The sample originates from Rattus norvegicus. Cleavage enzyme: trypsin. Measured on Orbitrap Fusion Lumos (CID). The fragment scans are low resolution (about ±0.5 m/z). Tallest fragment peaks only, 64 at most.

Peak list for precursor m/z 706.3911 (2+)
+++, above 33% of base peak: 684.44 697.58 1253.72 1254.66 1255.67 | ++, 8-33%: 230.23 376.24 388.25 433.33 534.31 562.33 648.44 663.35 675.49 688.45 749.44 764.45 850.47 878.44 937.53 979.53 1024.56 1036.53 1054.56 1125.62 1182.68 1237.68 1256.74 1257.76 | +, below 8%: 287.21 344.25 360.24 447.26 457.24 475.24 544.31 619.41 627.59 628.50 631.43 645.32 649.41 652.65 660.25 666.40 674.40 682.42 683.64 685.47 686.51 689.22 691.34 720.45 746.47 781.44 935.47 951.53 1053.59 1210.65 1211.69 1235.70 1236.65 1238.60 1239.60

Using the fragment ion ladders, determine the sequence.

Precursor at m/z 706.3911 and 2+, hence neutral mass 1410.768 Da.

y series, C-terminal residue first, counted from water plus a proton (19.018):
y1 376.24: +357.22 = K(+229.16)
y2 433.33: +57.09 = G
y4 648.44: +215.11 = perhaps N + T, or Q + S (order unknown)
y5 749.44: +101.00 = T
y6 850.47: +101.03 = T
y7 937.53: +87.06 = S
y8 1024.56: +87.03 = S
y9 1125.62: +101.06 = T
Whole peptide (MH+) minus the last y ion: 286.15 = G with the terminal +229.16

From a start of one proton (1.007), the b ions read from the N-terminal end:
b1 287.21: +286.20 = G with the terminal +229.16
b2 388.25: +101.04 = T
b3 475.24: +86.99 = S
b4 562.33: +87.09 = S
b5 663.35: +101.02 = T
b6 764.45: +101.10 = T
b7 878.44: +113.99 = N
b8 979.53: +101.09 = T
b9 1036.53: +57.00 = G
End of the b ladder to MH+ - H2O: 357.23 = K(+229.16)

Answer: the peptide is [TMT6plex]-GTSSTTNTGK[TMT6plex], with calculated mass 1410.772 Da.

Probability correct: 99%
Peak identities: 697.58 prec-H2O 2+; 534.31 y(3) or a(4); 1024.56 y(8); 749.44 y(5); 850.47 y(6); 433.33 y(2); 878.44 b(7); 937.53 y(7); 979.53 b(8); 648.44 y(4); 663.35 b(5); 376.24 y(1); 388.25 b(2); 562.33 b(4); 1125.62 y(9); 1036.53 b(9); 764.45 b(6); 475.24 b(3); 951.53 a(8); 287.21 b(1); 544.31 b(4)-H2O; 447.26 a(3); 631.43 y(4)-NH3; 360.24 a(2); 649.41 y(4) 13C; 645.32 b(5)-H2O; 746.47 b(6)-H2O; 457.24 b(3)-H2O